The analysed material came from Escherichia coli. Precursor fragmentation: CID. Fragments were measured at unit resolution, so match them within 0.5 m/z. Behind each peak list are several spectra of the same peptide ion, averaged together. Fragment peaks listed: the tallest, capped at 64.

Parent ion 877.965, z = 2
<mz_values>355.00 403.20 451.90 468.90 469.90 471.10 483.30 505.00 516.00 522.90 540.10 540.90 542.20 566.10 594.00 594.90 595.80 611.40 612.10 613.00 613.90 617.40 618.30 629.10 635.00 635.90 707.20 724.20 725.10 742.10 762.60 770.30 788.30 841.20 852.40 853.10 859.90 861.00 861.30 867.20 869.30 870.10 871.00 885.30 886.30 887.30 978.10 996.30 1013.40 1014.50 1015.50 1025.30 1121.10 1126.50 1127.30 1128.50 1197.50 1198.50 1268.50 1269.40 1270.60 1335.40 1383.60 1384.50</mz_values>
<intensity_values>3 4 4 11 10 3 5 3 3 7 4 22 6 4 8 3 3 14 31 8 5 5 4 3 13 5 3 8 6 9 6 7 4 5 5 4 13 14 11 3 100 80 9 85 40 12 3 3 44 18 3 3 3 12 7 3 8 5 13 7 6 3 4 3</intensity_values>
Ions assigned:
| m/z | ion |
|---|---|
| 403.20 | y(3) +PMR |
| 516.00 | y(4) +L |
| 788.30 | y(7) +GNT |
| 885.30 | y(8) +P |
| 1013.40 | y(9) +K |
| 1126.50 | y(10) +I |
| 1197.50 | y(11) +A |
| 1268.50 | y(12) +A |
| 635.00 | y(12)^2 |
| 1383.60 | y(13) +D |
| 629.10 | b(7) |
| 867.20 | y(8)-18 |
| 355.00 | b(4)-17 |
| 468.90 | b(5)-18 |
| 540.10 | b(6)-18 |
| 612.10 | b(7)-17 |
| 724.20 | b(8)-18 |
| 852.40 | b(9)-18 |
| 742.10 | b(8) or y(14)^2 |
| 613.00 | b(7)-17+i |
| 886.30 | y(8)+i |
| 1014.50 | y(9)+i |
| 1127.30 | y(10)+i |
| 1198.50 | y(11)+i |
| 1269.40 | y(12)+i |
| 1384.50 | y(13)+i |
Call: QSGVDAAIKPGNTLPMR
How sure: near certain, 99%
Other contenders: n/a
Modifications: none | Calculated mass: 1753.9145 Da | Explained intensity: 46% | Bond coverage: 9 of 16